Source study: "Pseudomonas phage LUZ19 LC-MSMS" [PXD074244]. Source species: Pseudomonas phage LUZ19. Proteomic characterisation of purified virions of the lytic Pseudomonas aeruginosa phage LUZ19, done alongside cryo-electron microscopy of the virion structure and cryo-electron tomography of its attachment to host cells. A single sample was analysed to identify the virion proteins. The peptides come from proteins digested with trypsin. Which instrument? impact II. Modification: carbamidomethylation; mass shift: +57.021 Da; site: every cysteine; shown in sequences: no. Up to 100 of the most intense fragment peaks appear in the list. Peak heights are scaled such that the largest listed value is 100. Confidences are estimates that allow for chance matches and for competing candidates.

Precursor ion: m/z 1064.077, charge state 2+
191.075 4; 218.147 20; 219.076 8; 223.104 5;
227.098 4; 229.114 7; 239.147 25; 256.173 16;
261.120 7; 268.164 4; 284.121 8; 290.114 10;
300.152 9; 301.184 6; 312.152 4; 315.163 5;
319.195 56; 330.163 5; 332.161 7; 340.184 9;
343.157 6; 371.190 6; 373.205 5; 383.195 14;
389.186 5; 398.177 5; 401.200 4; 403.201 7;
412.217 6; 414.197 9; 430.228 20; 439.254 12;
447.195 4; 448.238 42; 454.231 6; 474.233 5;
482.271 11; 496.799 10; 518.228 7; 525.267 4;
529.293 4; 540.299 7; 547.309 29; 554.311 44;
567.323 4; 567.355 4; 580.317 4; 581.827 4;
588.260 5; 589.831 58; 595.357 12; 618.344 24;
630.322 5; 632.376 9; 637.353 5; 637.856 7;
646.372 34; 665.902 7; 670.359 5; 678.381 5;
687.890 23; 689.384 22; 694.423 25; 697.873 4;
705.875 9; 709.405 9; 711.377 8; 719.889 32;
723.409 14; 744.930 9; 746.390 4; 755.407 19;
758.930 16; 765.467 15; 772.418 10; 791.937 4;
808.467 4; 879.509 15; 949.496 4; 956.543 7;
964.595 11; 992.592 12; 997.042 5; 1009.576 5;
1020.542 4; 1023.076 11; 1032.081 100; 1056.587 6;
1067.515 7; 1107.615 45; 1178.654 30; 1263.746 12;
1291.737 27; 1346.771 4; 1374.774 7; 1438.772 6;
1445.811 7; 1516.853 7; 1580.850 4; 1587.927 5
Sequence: VRPELVANLDALM[+15.9949]AAVETAK (confidence 99%)
Bond coverage: 16 of 19
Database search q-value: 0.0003
From protein: Phage particle protein (gp48, A9J7E5)
Neutral mass: 2126.139 Da
Order not fixed by the main ion series: V1-R2, P3-E4, A19-K20
Assigned peaks: 1032.081: precursor-CH4SO++ | 589.831: b11++ | 319.195: y3+ | 1107.615: b10+ | 554.311: b10++ | 448.238: y4+ | 646.372: b12++ | 719.889: b13++ | 1178.654: b11+ | 547.309: y5+ | 1291.737: b12+ | 239.147: b2-NH3+ | 694.423: b6+ | 618.344: y6+ | 689.384: y7+ | 430.228: y4-H2O+ | 218.147: y2+ | 755.407: b14++ | 256.173: b2+ | 765.467: b7+ | 879.509: b8+ | 439.254: PELV internal | 595.357: b5+ | 992.592: b9+ | 1263.746: a12+ | 482.271: b4+ | 964.595: a9+ | 290.114: M[+15.9949]AA internal | 772.418: y8-CH4SO+ | 340.184: PEL internal | 414.197: ANLD internal | 711.377: b13-NH3++ | 637.856: b12-NH3++ | 1374.774: b13-CH4SO+ | 332.161: ALM[+15.9949] internal | 956.543: y10-CH4SO+ | 1445.811: b14-CH4SO+ | 1516.853: b15-CH4SO+ | 403.201: ALM[+15.9949]A internal | 371.190: AAVE internal | 301.184: y3-H2O+ | 1438.772: b13+ | 389.186: M[+15.9949]AAV internal | 330.163: VET internal | 401.200: AVET internal | 529.293: y5-H2O+ | 1020.542: y10+ | 949.496: y9+ | 1580.850: b15+